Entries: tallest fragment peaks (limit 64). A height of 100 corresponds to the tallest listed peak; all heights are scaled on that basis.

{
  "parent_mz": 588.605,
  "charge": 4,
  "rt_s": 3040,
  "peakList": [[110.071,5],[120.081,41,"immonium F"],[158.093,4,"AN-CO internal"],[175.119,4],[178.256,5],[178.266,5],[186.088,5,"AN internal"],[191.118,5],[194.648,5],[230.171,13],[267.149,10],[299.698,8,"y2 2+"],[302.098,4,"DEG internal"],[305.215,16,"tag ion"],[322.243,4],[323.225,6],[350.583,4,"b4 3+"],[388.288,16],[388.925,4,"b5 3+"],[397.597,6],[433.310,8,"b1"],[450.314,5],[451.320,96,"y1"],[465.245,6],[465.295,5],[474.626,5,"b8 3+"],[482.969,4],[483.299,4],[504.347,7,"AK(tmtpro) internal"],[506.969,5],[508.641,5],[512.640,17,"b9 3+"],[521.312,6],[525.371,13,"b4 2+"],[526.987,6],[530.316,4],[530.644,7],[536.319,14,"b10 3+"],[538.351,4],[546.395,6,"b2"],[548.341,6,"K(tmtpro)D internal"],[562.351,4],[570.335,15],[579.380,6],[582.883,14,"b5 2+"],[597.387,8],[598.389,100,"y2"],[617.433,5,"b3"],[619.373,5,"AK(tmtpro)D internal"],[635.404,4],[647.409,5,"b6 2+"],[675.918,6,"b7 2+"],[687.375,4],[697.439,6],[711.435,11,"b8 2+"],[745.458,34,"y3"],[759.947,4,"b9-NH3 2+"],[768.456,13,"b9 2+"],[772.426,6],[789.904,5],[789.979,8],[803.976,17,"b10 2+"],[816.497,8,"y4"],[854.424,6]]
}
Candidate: (tmtpro)-KIAK(tmtpro)DEGANAFFK(tmtpro) (confidence 0.55); or K(tmtpro)IAK(tmtpro)DEGANAFFK(tmtpro) (confidence 0.45)
Protein: ADP/ATP translocase 1 (Slc25a4, P48962)

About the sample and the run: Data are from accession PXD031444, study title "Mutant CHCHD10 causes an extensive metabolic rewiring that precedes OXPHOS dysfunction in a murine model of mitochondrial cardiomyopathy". This one is from Mus musculus. Sample details: material: heart. Digest: trypsin. Fragmentation: HCD; instrument: Orbitrap Fusion Lumos.